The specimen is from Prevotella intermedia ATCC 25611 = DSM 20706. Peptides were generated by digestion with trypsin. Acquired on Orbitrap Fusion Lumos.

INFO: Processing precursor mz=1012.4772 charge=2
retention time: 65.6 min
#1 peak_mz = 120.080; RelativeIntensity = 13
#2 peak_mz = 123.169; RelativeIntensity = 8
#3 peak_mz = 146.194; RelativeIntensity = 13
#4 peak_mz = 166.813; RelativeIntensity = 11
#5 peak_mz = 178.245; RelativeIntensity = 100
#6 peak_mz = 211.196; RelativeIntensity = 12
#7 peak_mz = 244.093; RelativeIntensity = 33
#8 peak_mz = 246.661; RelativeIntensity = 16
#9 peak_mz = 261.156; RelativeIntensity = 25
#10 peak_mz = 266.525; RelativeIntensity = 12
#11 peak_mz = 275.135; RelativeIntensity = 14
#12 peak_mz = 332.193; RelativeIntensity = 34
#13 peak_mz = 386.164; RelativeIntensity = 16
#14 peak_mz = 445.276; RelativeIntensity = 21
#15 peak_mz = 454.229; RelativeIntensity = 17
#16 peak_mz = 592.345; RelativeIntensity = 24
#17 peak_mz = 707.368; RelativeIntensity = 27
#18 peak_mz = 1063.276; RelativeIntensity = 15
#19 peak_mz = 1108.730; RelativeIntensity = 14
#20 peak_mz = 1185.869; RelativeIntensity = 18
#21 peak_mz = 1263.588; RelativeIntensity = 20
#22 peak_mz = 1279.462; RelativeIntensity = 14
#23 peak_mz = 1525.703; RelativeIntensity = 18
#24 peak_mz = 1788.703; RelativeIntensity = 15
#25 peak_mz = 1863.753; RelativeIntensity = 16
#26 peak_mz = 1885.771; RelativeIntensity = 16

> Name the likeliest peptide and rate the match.
AADQLFDDFFFN[Deamidated]FIANK
Match probability: 0.98

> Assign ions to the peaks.
120.08 [immonium F] | 261.16 [y2] | 332.19 [y3] | 386.16 [b4] | 445.28 [y4] | 592.35 [y5] | 707.37 [y6] | 1263.59 [y10] | 1525.70 [y12]

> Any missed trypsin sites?
No missed sites.